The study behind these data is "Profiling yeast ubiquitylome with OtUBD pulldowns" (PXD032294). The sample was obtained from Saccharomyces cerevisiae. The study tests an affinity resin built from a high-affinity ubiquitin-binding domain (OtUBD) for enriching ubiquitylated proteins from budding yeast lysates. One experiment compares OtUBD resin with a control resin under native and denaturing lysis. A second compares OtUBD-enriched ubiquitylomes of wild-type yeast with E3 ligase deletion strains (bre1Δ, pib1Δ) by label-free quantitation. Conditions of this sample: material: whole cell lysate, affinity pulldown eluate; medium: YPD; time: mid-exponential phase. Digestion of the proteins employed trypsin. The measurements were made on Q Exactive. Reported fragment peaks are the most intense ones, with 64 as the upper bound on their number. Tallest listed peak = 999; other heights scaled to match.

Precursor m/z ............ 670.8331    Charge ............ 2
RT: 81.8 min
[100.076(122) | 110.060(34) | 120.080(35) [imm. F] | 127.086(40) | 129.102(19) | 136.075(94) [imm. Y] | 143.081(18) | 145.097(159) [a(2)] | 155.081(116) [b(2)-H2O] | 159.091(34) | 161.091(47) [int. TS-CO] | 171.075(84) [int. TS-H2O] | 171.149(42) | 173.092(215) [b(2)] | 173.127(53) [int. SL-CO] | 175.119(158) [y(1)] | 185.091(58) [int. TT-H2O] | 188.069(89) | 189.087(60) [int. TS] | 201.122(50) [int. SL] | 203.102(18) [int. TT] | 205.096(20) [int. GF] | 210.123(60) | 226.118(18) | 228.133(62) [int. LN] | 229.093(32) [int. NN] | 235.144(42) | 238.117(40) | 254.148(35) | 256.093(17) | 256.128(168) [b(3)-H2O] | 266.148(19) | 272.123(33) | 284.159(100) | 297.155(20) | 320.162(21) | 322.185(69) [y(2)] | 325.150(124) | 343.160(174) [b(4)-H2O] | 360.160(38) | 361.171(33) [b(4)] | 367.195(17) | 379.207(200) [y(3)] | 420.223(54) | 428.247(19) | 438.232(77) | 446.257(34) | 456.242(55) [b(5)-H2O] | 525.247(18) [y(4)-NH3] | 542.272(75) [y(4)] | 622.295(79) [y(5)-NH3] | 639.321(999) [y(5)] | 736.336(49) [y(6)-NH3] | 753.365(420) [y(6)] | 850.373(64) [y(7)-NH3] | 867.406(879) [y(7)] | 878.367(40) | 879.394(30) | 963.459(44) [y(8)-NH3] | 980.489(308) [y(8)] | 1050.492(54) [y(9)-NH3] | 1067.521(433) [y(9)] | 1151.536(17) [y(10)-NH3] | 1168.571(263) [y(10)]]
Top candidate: ATTSLNNPYGFR - 99%
Mods: none; Elemental formula: C59H89N17O19; Calculated monoisotopic mass: 1339.6521 Da; Explained intensity: 82%; Bond coverage: 10 of 11; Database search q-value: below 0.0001; Precursor neutral mass: 1339.652 Da; Residues whose order the peaks leave open: A1-T2